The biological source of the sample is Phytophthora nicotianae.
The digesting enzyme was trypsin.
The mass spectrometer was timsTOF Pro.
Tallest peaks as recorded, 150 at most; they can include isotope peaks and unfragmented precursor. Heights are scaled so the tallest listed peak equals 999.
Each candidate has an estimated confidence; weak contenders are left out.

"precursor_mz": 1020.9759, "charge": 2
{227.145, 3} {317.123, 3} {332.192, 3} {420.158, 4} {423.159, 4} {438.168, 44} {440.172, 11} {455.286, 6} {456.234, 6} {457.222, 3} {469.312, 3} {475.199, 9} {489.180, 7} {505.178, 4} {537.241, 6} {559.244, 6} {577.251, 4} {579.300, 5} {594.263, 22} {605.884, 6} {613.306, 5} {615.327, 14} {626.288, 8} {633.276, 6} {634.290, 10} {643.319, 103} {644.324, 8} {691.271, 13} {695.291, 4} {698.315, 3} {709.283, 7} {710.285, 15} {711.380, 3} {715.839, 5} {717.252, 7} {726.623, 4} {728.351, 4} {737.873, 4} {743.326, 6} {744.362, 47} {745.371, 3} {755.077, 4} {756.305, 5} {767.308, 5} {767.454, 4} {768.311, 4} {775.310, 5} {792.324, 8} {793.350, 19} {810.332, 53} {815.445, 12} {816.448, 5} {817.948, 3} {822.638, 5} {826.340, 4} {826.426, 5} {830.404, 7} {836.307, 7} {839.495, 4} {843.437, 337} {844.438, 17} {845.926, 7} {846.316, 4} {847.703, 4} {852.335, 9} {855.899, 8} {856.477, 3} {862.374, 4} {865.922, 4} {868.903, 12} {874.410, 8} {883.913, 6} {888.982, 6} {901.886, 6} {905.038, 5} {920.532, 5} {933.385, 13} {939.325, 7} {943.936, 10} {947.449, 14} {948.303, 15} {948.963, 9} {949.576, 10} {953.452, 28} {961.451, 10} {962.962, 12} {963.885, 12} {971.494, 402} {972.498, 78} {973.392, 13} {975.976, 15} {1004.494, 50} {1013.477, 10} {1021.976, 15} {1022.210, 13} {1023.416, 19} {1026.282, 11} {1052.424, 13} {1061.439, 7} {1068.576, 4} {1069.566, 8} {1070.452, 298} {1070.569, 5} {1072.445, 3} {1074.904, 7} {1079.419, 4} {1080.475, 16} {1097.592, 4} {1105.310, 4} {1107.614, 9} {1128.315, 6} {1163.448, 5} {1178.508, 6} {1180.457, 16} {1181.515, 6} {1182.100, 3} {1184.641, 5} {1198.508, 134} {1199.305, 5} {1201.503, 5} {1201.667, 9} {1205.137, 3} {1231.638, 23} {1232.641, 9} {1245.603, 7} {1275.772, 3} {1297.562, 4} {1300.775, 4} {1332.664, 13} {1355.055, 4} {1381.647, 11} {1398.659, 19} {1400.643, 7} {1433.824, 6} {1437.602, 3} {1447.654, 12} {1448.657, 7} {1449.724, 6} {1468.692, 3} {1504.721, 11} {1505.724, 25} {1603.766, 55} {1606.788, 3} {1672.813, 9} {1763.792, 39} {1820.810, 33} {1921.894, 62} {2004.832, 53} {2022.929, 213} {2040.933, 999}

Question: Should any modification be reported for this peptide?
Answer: Yes, the peptide is modified: carbamidomethylation on C16.

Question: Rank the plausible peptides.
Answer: RADNSVTVQPYTDGVC(cam)GTT
How sure: 0.99
Next best: none in contention

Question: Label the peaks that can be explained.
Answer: {"2040.933": "parent", "971.494": "b9", "843.437": "b8", "1070.452": "y10", "1198.508": "y11", "643.319": "b6", "972.498": "b9 13C", "1921.894": "b18", "1603.766": "b15", "810.332": "y8", "744.362": "b7", "438.168": "y4", "1763.792": "b16", "1820.810": "b17", "594.263": "y6", "844.438": "b8 13C", "615.327": "a6", "1052.424": "y10-H2O", "691.271": "y7-H2O", "973.392": "y9", "1332.664": "b12", "1447.654": "b13", "815.445": "a8", "1504.721": "b14", "961.451": "b18^2", "792.324": "y8-H2O", "626.288": "b6-NH3", "644.324": "b6 13C", "1448.657": "b13 13C", "709.283": "y7", "537.241": "y5", "715.839": "b13-NH3^2", "816.448": "a8 13C", "420.158": "y4-H2O", "1297.562": "y12", "745.371": "b7 13C", "457.222": "b4"}

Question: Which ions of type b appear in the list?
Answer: b4, b6, b7, b8, b9, b12, b13, b14, b15, b16, b17 and b18.